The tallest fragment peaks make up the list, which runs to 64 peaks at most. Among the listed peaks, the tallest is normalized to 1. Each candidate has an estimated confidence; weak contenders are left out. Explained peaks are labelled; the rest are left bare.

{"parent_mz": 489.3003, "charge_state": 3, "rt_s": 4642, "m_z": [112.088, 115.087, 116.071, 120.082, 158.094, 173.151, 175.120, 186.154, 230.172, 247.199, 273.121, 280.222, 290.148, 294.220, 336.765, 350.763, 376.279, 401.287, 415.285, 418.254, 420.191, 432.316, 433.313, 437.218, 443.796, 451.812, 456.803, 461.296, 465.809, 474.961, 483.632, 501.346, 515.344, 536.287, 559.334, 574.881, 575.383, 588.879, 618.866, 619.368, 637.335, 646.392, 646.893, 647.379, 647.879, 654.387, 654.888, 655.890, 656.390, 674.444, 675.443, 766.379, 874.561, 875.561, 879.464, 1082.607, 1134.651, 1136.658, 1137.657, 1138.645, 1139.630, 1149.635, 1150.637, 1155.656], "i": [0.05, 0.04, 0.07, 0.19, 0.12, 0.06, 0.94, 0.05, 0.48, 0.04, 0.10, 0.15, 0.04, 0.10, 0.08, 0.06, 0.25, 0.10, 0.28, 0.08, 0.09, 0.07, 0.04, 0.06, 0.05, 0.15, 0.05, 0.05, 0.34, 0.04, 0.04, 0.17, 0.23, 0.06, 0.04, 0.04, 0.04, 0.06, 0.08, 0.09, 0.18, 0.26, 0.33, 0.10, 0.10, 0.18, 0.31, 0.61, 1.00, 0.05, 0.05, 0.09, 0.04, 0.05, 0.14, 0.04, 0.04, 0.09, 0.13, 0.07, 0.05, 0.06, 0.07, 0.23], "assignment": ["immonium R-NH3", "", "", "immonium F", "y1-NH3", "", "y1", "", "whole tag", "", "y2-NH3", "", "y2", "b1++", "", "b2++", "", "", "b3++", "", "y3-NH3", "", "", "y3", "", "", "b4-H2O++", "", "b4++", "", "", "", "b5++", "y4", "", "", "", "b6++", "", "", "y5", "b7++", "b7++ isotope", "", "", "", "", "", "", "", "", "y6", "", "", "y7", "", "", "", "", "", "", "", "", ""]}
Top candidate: [+229.1629]-K[+229.1629]LETVFDR
Chance of being right: 0.99
Mods: a TMT 6/10/11-plex tag on the N-terminus and a TMT 6/10/11-plex tag on K1
Molecular formula: C61[13C]8H114N14[15N]2O18
Calculated mass: 1464.8706 Da
Backbone bonds with an ion: 7 of 7
Protein match: Carbon monoxide dehydrogenase (Dhaf_2798, B8FXA3)
Species: Desulfitobacterium hafniense

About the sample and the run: Biological source: Desulfitobacterium hafniense DCB-2. Conditions of this sample: strain: DCB-2; material: cells; extract: OFF-Gel peptide fraction; fraction: 07. Proteins were cut into peptides with trypsin. Tandem mass spectra were obtained on Orbitrap Fusion Lumos by means of HCD fragmentation.